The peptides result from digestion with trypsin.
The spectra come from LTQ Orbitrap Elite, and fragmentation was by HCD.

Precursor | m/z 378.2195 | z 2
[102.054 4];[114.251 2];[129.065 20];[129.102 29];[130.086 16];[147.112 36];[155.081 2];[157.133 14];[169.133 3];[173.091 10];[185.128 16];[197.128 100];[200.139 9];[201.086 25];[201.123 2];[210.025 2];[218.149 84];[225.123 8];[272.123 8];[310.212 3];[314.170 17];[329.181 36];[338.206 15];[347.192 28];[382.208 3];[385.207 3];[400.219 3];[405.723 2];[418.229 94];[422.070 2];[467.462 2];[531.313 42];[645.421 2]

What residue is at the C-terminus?
Residue: lysine (K).

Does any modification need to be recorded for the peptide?
Affirmative: cyclisation to pyroglutamate on the N-terminus.

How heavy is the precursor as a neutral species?
Take the m/z, subtract 1.00728, multiply what remains by 2, and you get 754.424 Da.

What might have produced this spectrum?
[-17.0265]-QILEAAK (prob. 0.90)

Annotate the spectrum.
immonium E 102.05 | y_1-H2O+ 129.10 | y_1-NH3+ 130.09 | y_1+ 147.11 | EA-CO internal 173.09 | a_2+ 197.13 | y_2-H2O+ 200.14 | EA internal 201.09 | y_2-NH3+ 201.12 | y_2+ 218.15 | b_2+ 225.12 | EAA internal 272.12 | a_3+ 310.21 | LEA internal 314.17 | b_3+ 338.21 | LEAA internal 385.21 | y_4-H2O+ 400.22 | y_4+ 418.23 | y_5+ 531.31